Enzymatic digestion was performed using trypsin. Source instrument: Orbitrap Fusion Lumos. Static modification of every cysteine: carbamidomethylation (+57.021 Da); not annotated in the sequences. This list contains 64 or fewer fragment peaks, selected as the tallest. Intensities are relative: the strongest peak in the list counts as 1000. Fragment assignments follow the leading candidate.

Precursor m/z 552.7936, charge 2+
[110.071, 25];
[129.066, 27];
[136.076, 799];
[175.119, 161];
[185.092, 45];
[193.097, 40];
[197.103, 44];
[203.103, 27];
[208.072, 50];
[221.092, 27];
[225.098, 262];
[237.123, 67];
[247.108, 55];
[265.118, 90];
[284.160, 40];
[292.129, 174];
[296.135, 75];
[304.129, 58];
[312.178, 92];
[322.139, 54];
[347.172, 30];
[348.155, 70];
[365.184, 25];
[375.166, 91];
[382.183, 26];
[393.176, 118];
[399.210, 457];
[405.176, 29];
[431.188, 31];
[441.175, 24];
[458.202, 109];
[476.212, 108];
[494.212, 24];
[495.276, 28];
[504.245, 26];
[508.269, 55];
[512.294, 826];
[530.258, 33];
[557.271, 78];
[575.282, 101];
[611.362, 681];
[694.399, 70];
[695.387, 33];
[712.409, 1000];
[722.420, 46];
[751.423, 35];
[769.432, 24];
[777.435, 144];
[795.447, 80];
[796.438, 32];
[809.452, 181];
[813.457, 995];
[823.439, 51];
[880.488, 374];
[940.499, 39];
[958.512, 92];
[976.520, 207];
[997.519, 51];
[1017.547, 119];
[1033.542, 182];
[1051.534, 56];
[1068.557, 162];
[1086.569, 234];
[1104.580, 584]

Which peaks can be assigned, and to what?
175.119 [y1] | 722.420 [y6] | 809.452 [y7] | 880.488 [y8] | 1017.547 [y9] | 225.098 [b2] | 296.135 [b3] | 197.103 [a2] | 1104.580 [precursor] | 304.129 [int GTY-H2O] | 322.139 [int GTY] | 110.071 [H immonium] | 136.076 [Y immonium]

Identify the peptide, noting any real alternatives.
SHASGTYLIR
Probability: 99%

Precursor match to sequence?
+0.3 ppm, based on a calculated m/z of 552.7935.